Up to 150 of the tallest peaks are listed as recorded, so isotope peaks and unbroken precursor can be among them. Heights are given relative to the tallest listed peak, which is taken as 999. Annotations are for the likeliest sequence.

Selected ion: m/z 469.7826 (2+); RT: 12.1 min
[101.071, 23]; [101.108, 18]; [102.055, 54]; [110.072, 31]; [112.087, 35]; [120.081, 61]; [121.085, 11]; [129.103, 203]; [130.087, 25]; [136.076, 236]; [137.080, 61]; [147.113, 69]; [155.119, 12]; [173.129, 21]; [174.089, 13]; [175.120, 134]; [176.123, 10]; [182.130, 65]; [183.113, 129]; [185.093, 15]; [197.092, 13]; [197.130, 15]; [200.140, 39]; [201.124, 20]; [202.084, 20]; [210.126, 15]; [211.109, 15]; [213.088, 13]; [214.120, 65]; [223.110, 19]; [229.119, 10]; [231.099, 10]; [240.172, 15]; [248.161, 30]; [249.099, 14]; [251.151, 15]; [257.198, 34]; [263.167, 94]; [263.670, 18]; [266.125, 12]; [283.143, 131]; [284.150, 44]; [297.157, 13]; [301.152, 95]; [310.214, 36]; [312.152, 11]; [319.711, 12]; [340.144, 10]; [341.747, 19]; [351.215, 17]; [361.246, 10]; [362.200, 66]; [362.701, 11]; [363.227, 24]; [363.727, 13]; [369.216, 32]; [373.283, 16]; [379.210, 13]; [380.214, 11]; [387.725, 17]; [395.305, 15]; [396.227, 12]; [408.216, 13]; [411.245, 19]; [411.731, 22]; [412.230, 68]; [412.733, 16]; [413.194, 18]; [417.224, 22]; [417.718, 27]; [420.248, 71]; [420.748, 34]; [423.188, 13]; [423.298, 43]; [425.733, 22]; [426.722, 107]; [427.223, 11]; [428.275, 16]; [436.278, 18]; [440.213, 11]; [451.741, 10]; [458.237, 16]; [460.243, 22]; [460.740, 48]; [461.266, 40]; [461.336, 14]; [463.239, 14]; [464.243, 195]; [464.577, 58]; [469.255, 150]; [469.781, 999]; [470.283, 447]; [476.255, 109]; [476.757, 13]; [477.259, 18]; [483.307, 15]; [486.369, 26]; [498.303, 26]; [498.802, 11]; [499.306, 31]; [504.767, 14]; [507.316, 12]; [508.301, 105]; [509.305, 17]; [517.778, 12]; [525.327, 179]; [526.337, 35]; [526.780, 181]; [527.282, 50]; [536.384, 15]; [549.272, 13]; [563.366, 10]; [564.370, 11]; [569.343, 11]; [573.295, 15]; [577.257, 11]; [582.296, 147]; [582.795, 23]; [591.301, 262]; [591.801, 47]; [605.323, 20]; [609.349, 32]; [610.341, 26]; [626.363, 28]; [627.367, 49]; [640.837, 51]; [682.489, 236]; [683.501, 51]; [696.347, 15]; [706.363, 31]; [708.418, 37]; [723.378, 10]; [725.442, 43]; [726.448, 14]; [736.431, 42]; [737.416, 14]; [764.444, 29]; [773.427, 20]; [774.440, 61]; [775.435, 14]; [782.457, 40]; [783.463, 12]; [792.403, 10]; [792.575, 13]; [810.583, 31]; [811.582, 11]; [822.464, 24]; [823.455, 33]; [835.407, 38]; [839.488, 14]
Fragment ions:
469.781 → prec²⁺
470.283 → prec²⁺ iso1
525.327 → y4
175.120 → y1
283.143 → b3-H2O
508.301 → y4-NH3
301.152 → b3
263.167 → y4²⁺
420.248 → y7²⁺
214.120 → b2
284.150 → b3-H2O iso1
725.442 → y6
461.266 → prec-NH3²⁺
708.418 → y6-NH3
112.087 → Imm-R-NH3
420.748 → y7²⁺ iso1
764.444 → b7
363.227 → y6²⁺
822.464 → y7-NH3
411.731 → y7-NH3²⁺
411.245 → y3-NH3
263.670 → y4²⁺ iso1
351.215 → int PPR
509.305 → y4-NH3 iso1
428.275 → y3
726.448 → y6 iso1
839.488 → y7
197.092 → b2-NH3
363.727 → y6²⁺ iso1
396.227 → b4-H2O
319.711 → y5²⁺
507.316 → y4-H2O
176.123 → y1 iso1
Candidates:
1. VNSLPPRR [95%]
Elemental formula: C40H71N15O11
Mass error: +5.2 ppm
Matched intensity: 38%
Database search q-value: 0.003
Residues the ladder does not order: P6-R7
Probably co-isolated: KKPVIILK/2 at m/z 469.84, with y1 147.113, b2 257.198, y3 373.283, y4 486.369, y6 682.489, b7 792.575, y7 810.583

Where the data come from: The sample was taken from Desulfofundulus sp. TPOSR. Cell pellets sonicated in Tris-HCl, reduced (DTT), denatured (urea), alkylated (acrylamide), protein aggregation capture on magnetic beads, trypsin digestion, C8 cleanup; nanoLC C18 50 min gradient, Orbitrap Exploris 480 MS/MS, label-free quantification. Experimental condition: strain: TPOSR (DSM 110707); genome: GCF_011393055.1; material: cells; treatment: lactate (20 mM) as electron donor; time: mid-exponential phase. The digestion used trypsin. Setup: Orbitrap Exploris 480, HCD.